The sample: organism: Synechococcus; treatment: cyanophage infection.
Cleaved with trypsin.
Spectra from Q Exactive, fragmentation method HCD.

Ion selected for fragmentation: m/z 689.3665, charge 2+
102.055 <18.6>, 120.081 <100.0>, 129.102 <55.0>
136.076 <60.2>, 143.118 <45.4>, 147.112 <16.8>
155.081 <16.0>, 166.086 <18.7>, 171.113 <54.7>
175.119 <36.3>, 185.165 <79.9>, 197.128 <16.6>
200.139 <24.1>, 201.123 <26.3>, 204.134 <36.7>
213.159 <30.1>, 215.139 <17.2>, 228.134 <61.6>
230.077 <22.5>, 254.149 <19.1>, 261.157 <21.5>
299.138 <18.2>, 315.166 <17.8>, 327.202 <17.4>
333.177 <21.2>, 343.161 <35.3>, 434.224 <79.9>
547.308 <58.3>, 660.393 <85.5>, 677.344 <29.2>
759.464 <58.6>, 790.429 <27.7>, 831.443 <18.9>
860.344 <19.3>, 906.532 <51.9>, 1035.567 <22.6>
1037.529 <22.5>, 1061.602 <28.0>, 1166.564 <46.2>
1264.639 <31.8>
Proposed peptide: LGGDEFVLLTE[Carbamidomethyl]K [leaning, 70%]
Observed mass: 1376.718 Da
Assigned peaks: 147.112 y1 +K, 333.177 y2 +E[Carbamidomethyl], 434.224 y3 +T, 547.308 y4 +L, 660.393 y5 +L, 759.464 y6 +V, 906.532 y7 +F, 1035.567 y8 +E, 1264.639 y11 +GGD, 171.113 b2 +LG, 228.134 b3 +G, 343.161 b4 +D, 129.102 y1-H2O, 315.166 y2-H2O, 143.118 a2, 200.139 a3, 185.165 int VL-CO, 197.128 int LT-H2O, 213.159 int VL, 215.139 int LT, 230.077 int GGD, 102.055 Imm-E, 120.081 Imm-F